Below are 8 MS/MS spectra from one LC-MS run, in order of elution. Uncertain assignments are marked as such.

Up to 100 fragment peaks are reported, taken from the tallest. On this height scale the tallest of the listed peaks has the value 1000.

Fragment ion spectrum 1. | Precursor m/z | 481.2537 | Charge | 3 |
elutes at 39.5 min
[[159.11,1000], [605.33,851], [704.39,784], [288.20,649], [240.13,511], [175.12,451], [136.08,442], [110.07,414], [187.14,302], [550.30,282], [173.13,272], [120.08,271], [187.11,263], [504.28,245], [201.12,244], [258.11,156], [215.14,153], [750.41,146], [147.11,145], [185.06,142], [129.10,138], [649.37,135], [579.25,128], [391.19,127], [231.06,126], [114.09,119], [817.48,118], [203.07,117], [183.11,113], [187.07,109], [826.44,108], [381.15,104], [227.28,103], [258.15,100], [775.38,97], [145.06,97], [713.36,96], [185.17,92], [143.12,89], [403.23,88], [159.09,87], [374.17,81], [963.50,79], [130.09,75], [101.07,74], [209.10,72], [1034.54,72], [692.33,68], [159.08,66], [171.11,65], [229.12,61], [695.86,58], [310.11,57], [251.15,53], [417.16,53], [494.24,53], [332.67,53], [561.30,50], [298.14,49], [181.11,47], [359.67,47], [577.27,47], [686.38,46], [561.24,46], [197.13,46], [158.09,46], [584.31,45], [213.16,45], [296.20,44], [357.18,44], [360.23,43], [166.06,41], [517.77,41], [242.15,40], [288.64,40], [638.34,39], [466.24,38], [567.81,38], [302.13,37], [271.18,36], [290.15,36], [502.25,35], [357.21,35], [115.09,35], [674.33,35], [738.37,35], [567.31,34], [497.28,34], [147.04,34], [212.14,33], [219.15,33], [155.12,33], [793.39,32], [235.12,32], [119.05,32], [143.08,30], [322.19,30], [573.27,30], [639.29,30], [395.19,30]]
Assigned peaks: [(288.20, "y2"), (175.12, "y1"), (110.07, "immonium H"), (550.30, "y4"), (120.08, "immonium F"), (750.41, "y6"), (649.37, "y5"), (579.25, "b6"), (381.15, "HGDA internal"), (775.38, "b8-H2O"), (403.23, "y3"), (692.33, "b7"), (171.11, "a2"), (310.11, "HGD internal"), (561.24, "b6-H2O"), (158.09, "y1-NH3"), (357.18, "GDAI internal"), (271.18, "y2-NH3"), (674.33, "b7-H2O"), (793.39, "b8")]
Suggested sequence: TPHGDAITVFDLR
Match probability: 0.99
Alternatives: -
Backbone bonds with an ion: 7 of 12
Cleavage: one end was not made by the enzyme
Stretches of unproven order: T1-A6

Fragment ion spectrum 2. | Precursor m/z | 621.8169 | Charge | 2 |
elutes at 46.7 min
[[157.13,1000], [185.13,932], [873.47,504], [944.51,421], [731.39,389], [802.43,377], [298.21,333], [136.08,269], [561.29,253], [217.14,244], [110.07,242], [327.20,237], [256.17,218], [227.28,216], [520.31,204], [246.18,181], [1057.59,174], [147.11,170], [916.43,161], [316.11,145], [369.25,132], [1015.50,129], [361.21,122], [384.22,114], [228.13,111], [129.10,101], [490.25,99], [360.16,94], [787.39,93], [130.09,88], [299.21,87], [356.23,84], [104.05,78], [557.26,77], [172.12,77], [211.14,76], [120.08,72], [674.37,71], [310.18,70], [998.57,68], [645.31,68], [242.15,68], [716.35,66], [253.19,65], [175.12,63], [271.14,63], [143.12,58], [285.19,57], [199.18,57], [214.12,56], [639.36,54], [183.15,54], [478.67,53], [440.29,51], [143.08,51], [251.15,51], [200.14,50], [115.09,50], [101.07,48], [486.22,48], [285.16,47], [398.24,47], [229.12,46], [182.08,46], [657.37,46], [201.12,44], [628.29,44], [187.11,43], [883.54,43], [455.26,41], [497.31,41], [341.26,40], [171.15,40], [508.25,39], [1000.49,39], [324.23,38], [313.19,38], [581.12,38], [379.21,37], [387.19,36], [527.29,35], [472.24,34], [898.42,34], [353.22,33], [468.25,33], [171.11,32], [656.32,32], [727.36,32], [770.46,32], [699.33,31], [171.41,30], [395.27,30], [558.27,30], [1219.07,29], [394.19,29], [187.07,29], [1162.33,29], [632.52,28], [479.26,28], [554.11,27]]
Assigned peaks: [(110.07, "immonium H"), (327.20, "b3"), (916.43, "y8"), (1015.50, "y9"), (228.13, "b2"), (787.39, "y7"), (299.21, "a3"), (120.08, "immonium F"), (645.31, "y5"), (716.35, "y6"), (175.12, "y1"), (200.14, "a2"), (628.29, "y5-NH3"), (508.25, "y4"), (379.21, "y3"), (527.29, "b5"), (898.42, "y8-H2O"), (394.19, "y7++")]
Suggested sequence: [Carbamyl]-AIVEAAHEFGR
Match probability: 0.55
Alternatives: -

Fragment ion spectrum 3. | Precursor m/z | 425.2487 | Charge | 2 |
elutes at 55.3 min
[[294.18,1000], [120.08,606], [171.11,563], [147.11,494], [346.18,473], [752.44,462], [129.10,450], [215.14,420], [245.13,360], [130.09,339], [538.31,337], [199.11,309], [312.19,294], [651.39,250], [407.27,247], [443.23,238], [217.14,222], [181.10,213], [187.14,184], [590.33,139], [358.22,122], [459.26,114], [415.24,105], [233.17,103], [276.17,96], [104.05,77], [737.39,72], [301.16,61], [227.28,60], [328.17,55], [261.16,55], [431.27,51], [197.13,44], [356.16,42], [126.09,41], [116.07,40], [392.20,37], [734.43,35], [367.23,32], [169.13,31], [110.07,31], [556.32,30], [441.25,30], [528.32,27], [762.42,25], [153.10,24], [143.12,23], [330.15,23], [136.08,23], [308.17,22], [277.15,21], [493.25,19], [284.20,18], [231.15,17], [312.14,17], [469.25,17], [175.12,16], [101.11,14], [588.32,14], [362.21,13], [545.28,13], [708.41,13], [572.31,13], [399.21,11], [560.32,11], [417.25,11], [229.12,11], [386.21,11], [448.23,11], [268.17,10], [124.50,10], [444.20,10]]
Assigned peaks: [(294.18, "y2"), (120.08, "immonium F"), (171.11, "a2"), (147.11, "y1"), (346.18, "TIM internal"), (752.44, "y6"), (129.10, "y1-H2O"), (215.14, "TI internal"), (245.13, "IM internal"), (130.09, "y1-NH3"), (538.31, "y4"), (199.11, "b2"), (312.19, "b3"), (651.39, "y5"), (407.27, "y3"), (443.23, "b4"), (217.14, "IM-CO internal"), (181.10, "b2-H2O"), (187.14, "TI-CO internal"), (358.22, "IMI internal"), (459.26, "TIMI internal"), (415.24, "a4"), (233.17, "IF-CO internal"), (276.17, "y2-H2O"), (104.05, "immonium M"), (328.17, "TIM-H2O internal"), (261.16, "IF internal"), (197.13, "TI-H2O internal"), (392.20, "MIF internal"), (734.43, "y6-H2O"), (556.32, "b5"), (528.32, "a5"), (277.15, "y2-NH3"), (284.20, "a3"), (101.11, "immonium K")]
Suggested sequence: PTIMIFK
Match probability: 0.99
Alternatives: -
Backbone bonds with an ion: 6 of 6
Cleavage: one end was not made by the enzyme
Stretches of unproven order: none

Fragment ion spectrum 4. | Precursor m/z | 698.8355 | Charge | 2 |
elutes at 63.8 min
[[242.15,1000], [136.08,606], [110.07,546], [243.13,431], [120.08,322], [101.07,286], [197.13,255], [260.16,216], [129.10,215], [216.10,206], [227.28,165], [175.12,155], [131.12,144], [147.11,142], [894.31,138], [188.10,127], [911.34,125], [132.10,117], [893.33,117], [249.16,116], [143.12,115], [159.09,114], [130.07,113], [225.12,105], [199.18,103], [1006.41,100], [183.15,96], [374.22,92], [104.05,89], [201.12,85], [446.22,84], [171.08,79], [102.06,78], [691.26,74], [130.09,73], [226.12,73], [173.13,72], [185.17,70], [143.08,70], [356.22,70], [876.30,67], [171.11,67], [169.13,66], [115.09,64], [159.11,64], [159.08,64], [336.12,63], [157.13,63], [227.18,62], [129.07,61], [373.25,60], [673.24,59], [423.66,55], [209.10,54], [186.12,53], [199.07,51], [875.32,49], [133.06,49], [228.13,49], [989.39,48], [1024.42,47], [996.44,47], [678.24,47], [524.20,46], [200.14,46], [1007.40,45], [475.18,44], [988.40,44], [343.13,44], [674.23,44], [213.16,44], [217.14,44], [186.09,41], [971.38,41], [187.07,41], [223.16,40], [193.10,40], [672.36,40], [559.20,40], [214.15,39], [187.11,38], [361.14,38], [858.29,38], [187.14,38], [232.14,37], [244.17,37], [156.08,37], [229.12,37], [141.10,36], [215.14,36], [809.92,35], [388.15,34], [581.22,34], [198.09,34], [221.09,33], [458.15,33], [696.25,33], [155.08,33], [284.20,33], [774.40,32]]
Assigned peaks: [(242.15, "y2-H2O"), (136.08, "immonium Y"), (243.13, "y2-NH3"), (101.07, "immonium Q"), (260.16, "y2"), (216.10, "b2"), (894.31, "b9-NH3"), (188.10, "a2"), (911.34, "b9"), (132.10, "y1"), (893.33, "b9-H2O"), (1006.41, "b10-H2O"), (691.26, "b7"), (356.22, "y3-NH3"), (336.12, "DYG internal"), (373.25, "y3"), (673.24, "b7-H2O"), (199.07, "b2-NH3"), (1024.42, "b10"), (1007.40, "b10-NH3"), (475.18, "b5"), (674.23, "b7-NH3"), (559.20, "b6-NH3"), (361.14, "TDGS internal"), (388.15, "b4"), (198.09, "b2-H2O"), (458.15, "b5-NH3"), (284.20, "GIL internal")]
Suggested sequence: NTDGSTDYGILQI
Match probability: 0.99
Alternatives: -
Backbone bonds with an ion: 8 of 12
Cleavage: one end was not made by the enzyme
Stretches of unproven order: N1-T2, D3-G4, T6-D7, Y8-G9

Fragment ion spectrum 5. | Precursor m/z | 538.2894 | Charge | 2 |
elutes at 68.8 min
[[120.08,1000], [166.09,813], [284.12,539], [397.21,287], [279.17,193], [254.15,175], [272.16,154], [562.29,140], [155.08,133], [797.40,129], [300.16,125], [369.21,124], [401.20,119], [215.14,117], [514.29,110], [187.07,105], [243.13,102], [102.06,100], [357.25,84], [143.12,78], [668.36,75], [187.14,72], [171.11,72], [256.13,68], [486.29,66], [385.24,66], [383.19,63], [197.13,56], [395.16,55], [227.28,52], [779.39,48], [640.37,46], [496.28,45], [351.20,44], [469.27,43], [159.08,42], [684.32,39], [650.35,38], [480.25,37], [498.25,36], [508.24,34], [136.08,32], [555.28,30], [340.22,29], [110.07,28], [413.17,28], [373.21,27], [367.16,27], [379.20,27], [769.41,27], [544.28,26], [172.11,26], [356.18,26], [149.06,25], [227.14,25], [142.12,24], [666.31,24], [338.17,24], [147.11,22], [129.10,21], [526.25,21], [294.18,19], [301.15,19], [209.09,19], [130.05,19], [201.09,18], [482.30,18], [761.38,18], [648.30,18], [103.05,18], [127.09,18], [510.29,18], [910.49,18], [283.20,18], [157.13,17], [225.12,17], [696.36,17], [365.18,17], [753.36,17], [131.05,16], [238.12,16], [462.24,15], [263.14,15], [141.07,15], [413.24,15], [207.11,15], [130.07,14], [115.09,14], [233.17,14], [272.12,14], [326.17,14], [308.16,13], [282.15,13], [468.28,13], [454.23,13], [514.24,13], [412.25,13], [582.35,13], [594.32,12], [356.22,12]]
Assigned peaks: [(120.08, "immonium F"), (166.09, "y1"), (284.12, "EPG internal"), (397.21, "GLEP internal"), (279.17, "y2"), (254.15, "b3-H2O"), (272.16, "b3"), (562.29, "y5"), (155.08, "PG internal"), (797.40, "b8"), (300.16, "GLE internal"), (401.20, "TGLE internal"), (215.14, "b2"), (514.29, "b5"), (187.07, "GE internal"), (243.13, "LE internal"), (102.06, "immonium E"), (357.25, "a4"), (143.12, "GL-CO internal"), (668.36, "b7"), (187.14, "a2"), (171.11, "GL internal"), (486.29, "a5"), (385.24, "b4"), (197.13, "b2-H2O"), (779.39, "b8-H2O"), (640.37, "a7"), (496.28, "b5-H2O"), (159.08, "TG internal"), (650.35, "b7-H2O"), (413.17, "EPGE internal"), (769.41, "a8"), (544.28, "y5-H2O"), (127.09, "PG-CO internal"), (910.49, "b9"), (225.12, "LE-H2O internal"), (141.07, "TG-H2O internal"), (282.15, "GLE-H2O internal")]
Suggested sequence: LTGLEPGELF
Match probability: 0.99
Alternatives: -
Backbone bonds with an ion: 7 of 9
Cleavage: one end was not made by the enzyme
Stretches of unproven order: L1-T2, P6-G7

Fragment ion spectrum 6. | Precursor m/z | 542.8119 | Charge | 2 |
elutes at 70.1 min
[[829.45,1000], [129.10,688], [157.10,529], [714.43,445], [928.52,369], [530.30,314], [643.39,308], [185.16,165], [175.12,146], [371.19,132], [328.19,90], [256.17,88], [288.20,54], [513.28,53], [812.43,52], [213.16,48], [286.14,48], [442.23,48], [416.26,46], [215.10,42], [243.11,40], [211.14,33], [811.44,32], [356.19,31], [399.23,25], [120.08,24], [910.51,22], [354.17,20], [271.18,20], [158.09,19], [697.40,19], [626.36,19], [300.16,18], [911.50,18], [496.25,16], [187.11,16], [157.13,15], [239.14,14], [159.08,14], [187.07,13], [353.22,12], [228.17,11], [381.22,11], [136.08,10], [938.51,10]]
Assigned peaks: [(829.45, "y7"), (129.10, "a1"), (157.10, "b1"), (714.43, "y6"), (928.52, "y8"), (530.30, "y4"), (643.39, "y5"), (175.12, "y1"), (371.19, "b3"), (256.17, "b2"), (288.20, "y2"), (513.28, "y4-NH3"), (812.43, "y7-NH3"), (286.14, "VDA internal"), (442.23, "b4"), (416.26, "y3"), (215.10, "VD internal"), (243.11, "NQ internal"), (811.44, "y7-H2O"), (356.19, "INQ internal"), (271.18, "y2-NH3"), (158.09, "y1-NH3"), (697.40, "y6-NH3"), (626.36, "y5-NH3"), (300.16, "DAI internal"), (911.50, "y8-NH3"), (187.11, "VD-CO internal"), (159.08, "DA-CO internal"), (187.07, "DA internal"), (228.17, "a2")]
Suggested sequence: [Carbamyl]-LVDAINQLR
Match probability: 0.85
Alternatives: -
Backbone bonds with an ion: 8 of 8
Stretches of unproven order: none

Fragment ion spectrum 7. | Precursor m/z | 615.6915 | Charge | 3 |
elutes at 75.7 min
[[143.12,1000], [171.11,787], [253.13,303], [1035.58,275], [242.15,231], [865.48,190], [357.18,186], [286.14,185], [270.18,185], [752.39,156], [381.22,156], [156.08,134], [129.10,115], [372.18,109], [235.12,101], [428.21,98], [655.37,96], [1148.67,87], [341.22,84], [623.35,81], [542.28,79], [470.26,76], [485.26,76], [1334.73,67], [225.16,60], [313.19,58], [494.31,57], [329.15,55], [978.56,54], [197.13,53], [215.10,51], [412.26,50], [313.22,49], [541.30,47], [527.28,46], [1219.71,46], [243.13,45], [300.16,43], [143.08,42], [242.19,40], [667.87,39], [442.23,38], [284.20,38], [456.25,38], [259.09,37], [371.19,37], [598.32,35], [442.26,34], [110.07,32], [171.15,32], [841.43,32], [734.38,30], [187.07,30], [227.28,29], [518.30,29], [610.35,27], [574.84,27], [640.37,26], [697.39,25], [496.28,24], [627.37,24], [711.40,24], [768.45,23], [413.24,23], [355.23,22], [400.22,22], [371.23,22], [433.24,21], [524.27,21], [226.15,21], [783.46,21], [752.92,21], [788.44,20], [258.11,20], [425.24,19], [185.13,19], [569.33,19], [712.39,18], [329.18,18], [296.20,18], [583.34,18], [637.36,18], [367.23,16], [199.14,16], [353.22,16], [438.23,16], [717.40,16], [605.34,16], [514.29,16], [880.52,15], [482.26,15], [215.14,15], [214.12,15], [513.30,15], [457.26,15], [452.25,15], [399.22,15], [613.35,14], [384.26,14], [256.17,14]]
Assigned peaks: [(143.12, "a2"), (171.11, "b2"), (253.13, "y2"), (1035.58, "y9"), (242.15, "VAA internal"), (865.48, "y7"), (357.18, "AAVD internal"), (286.14, "AVD internal"), (270.18, "b3"), (752.39, "y6"), (381.22, "y3"), (156.08, "y1"), (372.18, "LEE internal"), (235.12, "y2-H2O"), (1148.67, "y10"), (341.22, "b4"), (623.35, "y5"), (485.26, "LLEE internal"), (1334.73, "y12"), (494.31, "y4"), (978.56, "y8"), (215.10, "VD internal"), (412.26, "b5"), (313.22, "a4"), (1219.71, "y11"), (243.13, "LE internal"), (300.16, "DAL internal"), (143.08, "AA internal"), (242.19, "a3"), (667.87, "y12++"), (284.20, "LGL internal"), (259.09, "EE internal"), (110.07, "immonium H"), (171.15, "VV-CO internal"), (734.38, "y6-H2O"), (187.07, "DA internal"), (518.30, "y9++"), (610.35, "y11++"), (574.84, "y10++"), (697.39, "b8"), (413.24, "GLLE internal"), (355.23, "ALGL internal"), (371.23, "EIK internal"), (433.24, "y7++"), (226.15, "KP internal"), (752.92, "y14++"), (788.44, "y15++"), (185.13, "AL internal"), (199.14, "VV internal"), (353.22, "EIK-H2O internal"), (717.40, "y13++"), (605.34, "y5-H2O"), (215.14, "LE-CO internal"), (399.22, "VDAL internal"), (384.26, "a5")]
Suggested sequence: AVVAAVDALGLLEEIKPH
Match probability: 0.99
Alternatives: -
Backbone bonds with an ion: 16 of 17
Cleavage: one end was not made by the enzyme
Stretches of unproven order: A1-V2

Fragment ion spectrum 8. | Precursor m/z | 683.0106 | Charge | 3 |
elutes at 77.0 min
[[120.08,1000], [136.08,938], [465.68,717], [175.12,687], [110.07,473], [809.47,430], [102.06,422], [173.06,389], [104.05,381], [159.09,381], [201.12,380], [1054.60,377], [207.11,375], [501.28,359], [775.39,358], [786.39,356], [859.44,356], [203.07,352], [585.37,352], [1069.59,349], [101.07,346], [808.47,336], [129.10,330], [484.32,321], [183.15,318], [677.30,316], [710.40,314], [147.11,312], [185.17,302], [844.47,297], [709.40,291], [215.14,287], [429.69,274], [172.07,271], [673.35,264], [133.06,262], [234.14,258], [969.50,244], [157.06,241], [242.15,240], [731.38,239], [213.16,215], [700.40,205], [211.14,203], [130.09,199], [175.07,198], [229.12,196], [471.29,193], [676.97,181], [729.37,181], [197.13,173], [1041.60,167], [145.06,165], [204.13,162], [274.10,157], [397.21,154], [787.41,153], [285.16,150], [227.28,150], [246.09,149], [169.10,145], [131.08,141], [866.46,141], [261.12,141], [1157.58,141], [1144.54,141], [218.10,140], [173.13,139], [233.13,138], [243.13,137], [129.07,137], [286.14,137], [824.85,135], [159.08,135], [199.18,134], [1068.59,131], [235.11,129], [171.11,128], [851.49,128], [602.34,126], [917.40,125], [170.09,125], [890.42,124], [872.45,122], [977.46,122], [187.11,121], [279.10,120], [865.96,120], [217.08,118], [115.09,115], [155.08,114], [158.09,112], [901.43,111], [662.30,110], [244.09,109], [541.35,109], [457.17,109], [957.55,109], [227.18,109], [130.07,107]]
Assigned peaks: [(136.08, "immonium Y"), (110.07, "immonium H"), (102.06, "immonium E"), (203.07, "b2"), (129.10, "y1-H2O"), (147.11, "y1"), (673.35, "y11++"), (234.14, "y2"), (130.09, "y1-NH3"), (175.07, "a2"), (397.21, "y3"), (787.41, "y13++"), (851.49, "y7")]
Suggested sequence: SDLSADIN[Deamidated]EHLIVELYSK
Match probability: 0.75
Alternatives: -

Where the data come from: Digested with trypsin. Acquired with HCD fragmentation.